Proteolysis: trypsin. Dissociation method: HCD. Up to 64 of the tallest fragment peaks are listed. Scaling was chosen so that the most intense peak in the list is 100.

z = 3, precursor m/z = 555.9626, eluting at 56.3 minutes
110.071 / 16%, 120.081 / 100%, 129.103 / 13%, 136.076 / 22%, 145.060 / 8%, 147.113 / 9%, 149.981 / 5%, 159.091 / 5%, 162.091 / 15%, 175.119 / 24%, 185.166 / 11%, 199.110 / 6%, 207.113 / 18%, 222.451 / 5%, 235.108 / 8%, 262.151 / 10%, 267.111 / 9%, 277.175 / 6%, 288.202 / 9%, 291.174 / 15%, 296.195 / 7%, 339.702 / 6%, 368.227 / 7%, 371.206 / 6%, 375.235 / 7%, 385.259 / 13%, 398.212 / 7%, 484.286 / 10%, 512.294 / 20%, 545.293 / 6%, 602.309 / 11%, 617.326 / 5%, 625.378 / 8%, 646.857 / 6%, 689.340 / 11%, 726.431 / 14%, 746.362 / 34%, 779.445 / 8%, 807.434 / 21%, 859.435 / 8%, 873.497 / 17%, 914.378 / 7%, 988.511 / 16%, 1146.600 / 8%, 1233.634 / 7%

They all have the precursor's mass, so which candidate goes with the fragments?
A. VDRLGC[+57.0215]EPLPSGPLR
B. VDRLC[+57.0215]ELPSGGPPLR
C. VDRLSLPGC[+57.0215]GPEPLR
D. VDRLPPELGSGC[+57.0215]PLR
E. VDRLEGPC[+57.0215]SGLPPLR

D
Matched b and y ions stand at 5 for A, 5 for B, 5 for C, 13 for D and 5 for E.

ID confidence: 99%
Peak annotations:
ion	m/z
y1	175.119
y2	288.202
b5(2+)	291.174
b6(2+)	339.702
y3-17	368.227
b3	371.206
y3	385.259
b4	484.286
y4	545.293
y5	602.309
y6	689.340
y7	746.362
a7	779.445
b7	807.434
y8	859.435